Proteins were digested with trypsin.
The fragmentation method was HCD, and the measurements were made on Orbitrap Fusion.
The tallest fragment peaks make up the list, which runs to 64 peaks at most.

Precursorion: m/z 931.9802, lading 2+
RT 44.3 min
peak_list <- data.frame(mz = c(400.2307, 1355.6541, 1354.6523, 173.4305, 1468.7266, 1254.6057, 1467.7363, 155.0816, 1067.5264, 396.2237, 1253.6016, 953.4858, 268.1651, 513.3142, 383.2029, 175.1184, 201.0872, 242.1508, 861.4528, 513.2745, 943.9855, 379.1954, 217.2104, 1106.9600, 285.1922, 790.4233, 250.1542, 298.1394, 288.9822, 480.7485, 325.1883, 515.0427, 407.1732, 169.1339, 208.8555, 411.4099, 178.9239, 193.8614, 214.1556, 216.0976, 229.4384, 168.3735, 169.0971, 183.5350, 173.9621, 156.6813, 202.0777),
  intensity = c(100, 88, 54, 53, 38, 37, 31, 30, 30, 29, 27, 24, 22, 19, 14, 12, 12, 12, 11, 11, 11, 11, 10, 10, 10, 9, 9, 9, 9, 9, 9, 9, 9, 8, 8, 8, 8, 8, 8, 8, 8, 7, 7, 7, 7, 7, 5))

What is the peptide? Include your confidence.
GPLQITWNYNYIPAGR (secure, 99%)

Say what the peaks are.
400.23 (y4), 1355.65 (y11 13C), 1354.65 (y11), 1254.61 (y10 13C), 1467.74 (y12), 155.08 (b2), 1067.53 (y9), 396.22 (b4), 1253.60 (y10), 953.49 (y8), 268.17 (b3), 513.31 (y5), 383.20 (y4-NH3), 175.12 (y1), 242.15 (int(LQ)), 379.20 (b4-NH3), 790.42 (y7), 250.15 (b3-H2O), 214.16 (int(LQ-CO)), 169.10 (int(PA))

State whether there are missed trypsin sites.
No missed sites.